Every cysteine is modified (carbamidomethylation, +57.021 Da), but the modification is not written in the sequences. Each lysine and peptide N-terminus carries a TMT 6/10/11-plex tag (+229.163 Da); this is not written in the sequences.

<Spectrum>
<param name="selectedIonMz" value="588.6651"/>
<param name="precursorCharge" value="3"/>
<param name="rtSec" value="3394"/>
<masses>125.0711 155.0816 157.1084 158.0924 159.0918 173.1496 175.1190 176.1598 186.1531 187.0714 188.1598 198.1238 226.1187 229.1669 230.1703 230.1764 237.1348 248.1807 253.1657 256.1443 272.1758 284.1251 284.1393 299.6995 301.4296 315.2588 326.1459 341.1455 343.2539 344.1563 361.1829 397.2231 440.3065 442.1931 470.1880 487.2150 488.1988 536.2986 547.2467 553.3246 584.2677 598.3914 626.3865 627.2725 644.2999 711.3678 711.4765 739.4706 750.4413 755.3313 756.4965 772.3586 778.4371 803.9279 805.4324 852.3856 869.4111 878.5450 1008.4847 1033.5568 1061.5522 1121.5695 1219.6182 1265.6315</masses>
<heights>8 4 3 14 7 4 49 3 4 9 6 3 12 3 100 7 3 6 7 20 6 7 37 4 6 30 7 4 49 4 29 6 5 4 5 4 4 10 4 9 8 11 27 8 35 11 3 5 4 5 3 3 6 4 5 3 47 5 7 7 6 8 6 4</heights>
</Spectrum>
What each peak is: [(155.0816, "internal-PG"), (157.1084, "y1-18"), (158.0924, "y1-17"), (159.0918, "immonium W"), (175.1190, "y1"), (187.0714, "internal-GE"), (198.1238, "internal-PQ-28"), (226.1187, "internal-PQ"), (230.1703, "tag ion"), (256.1443, "internal-PW-28"), (284.1251, "internal-PGE"), (284.1393, "internal-PW"), (315.2588, "a1"), (341.1455, "internal-PGEG"), (343.2539, "b1"), (344.1563, "y3-17"), (361.1829, "y3"), (397.2231, "internal-PWI"), (440.3065, "b2"), (470.1880, "internal-PGEGE"), (547.2467, "y5"), (553.3246, "internal-PWIR"), (598.3914, "a3"), (626.3865, "b3"), (627.2725, "y6-17"), (644.2999, "y6"), (711.3678, "y12^2"), (711.4765, "a4"), (739.4706, "b4"), (755.3313, "y7-17"), (772.3586, "y7"), (778.4371, "internal-PWIRPQ"), (852.3856, "y8-17"), (869.4111, "y8"), (878.5450, "b5-17"), (1008.4847, "y9-17"), (1121.5695, "y10-17")]
Matches:
- LPWIRPQPGEGER (prob. 0.99)
Mods: only the fixed ones
Molecular formula: C77[13C]4H127N22[15N]O21
Bonds covered: 10 of 12
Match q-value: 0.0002
Protein match: Acyl-coenzyme A thioesterase 11 (Acot11, Q8VHQ9)
Position in protein: 336-348
Species: Mus musculus
Precursor neutral mass: 1762.973 Da
Order not shown by the fragments: G9-E10, G11-E12

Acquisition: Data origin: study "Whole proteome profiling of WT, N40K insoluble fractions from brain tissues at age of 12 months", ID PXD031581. The analysed material came from Mus musculus. The sample: run type: fraction series; material: hippocampus; time: 12 months of age; extract: RIPA-insoluble fraction (8 M urea, 2% SDS); tmt mix: wild type and N40K transgenic; fraction: 30. Peptides were produced with trypsin as the protease. For these measurements the instrument was Q Exactive HF and fragmentation was done by HCD.